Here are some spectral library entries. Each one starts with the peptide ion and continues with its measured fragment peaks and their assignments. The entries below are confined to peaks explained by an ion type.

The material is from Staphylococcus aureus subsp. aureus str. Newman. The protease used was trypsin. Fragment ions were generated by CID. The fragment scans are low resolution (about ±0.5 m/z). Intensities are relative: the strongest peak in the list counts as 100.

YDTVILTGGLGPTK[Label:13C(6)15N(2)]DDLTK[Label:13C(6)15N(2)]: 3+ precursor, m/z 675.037
279.05 5 b2
609.28 33 y12^2
659.80 34 y13^2
716.39 60 y14^2
735.36 4 y6
772.88 100 y15^2
822.55 21 y16^2
872.87 76 y17^2
920.38 3 b9
921.66 13 y18-18^2
930.56 9 y18^2
How sure: 0.99

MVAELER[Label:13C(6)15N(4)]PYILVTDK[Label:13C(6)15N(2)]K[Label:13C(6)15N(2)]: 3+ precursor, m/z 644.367
203.08 5 a2
284.18 5 b3-18
291.21 3 y2
750.77 16 y12^2
815.57 13 y13^2 or y7-17
850.97 100 y14^2
900.50 10 y15^2
How sure: 0.99

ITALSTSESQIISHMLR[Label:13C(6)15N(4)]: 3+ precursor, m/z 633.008
268.15 3 b3-18
371.34 2 a4
612.41 3 y10^2
656.00 4 y11^2
706.59 10 y12^2
750.04 39 y13^2
806.70 20 y14^2
842.19 100 y15^2
892.63 23 y16^2
How sure: 0.99